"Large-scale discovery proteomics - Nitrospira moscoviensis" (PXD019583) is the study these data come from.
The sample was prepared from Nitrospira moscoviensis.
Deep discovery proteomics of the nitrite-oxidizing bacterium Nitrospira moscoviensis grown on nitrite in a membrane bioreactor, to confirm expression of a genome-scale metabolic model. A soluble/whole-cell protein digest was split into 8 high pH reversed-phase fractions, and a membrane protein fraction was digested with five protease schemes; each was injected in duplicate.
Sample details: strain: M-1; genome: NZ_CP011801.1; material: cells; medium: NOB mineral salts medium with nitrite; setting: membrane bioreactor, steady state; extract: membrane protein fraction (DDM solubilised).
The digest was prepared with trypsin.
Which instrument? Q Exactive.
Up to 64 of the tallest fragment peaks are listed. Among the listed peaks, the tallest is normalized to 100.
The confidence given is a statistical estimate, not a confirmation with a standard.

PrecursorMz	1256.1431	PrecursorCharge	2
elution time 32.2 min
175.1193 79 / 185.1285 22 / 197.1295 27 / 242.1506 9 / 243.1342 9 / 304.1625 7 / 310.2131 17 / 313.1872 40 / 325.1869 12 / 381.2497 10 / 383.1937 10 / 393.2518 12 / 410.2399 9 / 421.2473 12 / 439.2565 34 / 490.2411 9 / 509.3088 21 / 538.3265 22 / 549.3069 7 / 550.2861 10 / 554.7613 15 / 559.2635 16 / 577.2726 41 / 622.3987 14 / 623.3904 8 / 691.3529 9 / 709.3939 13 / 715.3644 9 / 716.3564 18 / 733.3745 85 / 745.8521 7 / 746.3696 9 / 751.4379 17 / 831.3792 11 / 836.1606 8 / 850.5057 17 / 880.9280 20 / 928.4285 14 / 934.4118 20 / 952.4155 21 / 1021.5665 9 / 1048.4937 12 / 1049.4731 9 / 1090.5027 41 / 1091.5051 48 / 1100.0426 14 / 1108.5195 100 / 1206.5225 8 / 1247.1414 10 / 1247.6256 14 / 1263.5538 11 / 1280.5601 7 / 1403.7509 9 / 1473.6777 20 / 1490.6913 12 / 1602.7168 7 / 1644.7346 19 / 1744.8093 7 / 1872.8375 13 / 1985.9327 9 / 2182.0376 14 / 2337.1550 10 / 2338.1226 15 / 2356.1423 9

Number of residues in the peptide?
Peptide length = 22 residues.

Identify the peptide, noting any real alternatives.
ALQPVIEVGNPLGDYPDRSWER (confidence 0.99)

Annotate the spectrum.
y1 +R at 175.1193, y2 +E at 304.1625, y3 +W at 490.2411, y4 +S at 577.2726, y5 +R at 733.3745, y8 +YPD at 1108.5195, y10 +GD at 1280.5601, y12 +PL at 1490.6913, y12++ at 745.8521, y14++ +GN at 831.3792, y15++ +V at 880.9280, y19++ at 1100.0426, b2 +AL at 185.1285, b3 +Q at 313.1872, b4 +P at 410.2399, b5 +V at 509.3088, b6 +I at 622.3987, b7 +E at 751.4379, b8 +V at 850.5057, b10 +GN at 1021.5665, b14 at 1403.7509, b21 at 2337.1550, y4-H2O at 559.2635, y5-H2O at 715.3644, y5-NH3 at 716.3564, y7-NH3 at 928.4285, y8-H2O at 1090.5027, y9-NH3 at 1206.5225, y10-NH3 at 1263.5538, y12-NH3 at 1473.6777, y14-NH3 at 1644.7346, y16-NH3 at 1872.8375, y17-NH3 at 1985.9327, y19-NH3 at 2182.0376, p-H2O++ at 1247.1414, p-NH3++ at 1247.6256, int PV at 197.1295, int LQ at 242.1506, int IE at 243.1342, int PVI at 310.2131, int QPV at 325.1869, int PLGD at 383.1937, int PVIE at 439.2565, int PVIEV at 538.3265, y8-H2O M+1 at 1091.5051

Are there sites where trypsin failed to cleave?
1, after R18.

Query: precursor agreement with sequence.
Theory gives m/z 1256.1350; the error is then +6.5 ppm.

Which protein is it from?
Putative Nitrite oxidoreductase, alpha subunit (NITMOv2_4033, A0A0K2GIJ5), residues 30 to 51; the same sequence is also encoded elsewhere (other genes: 3).

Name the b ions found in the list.
b2, b3, b4, b5, b6, b7, b8, b10, b14 and b21.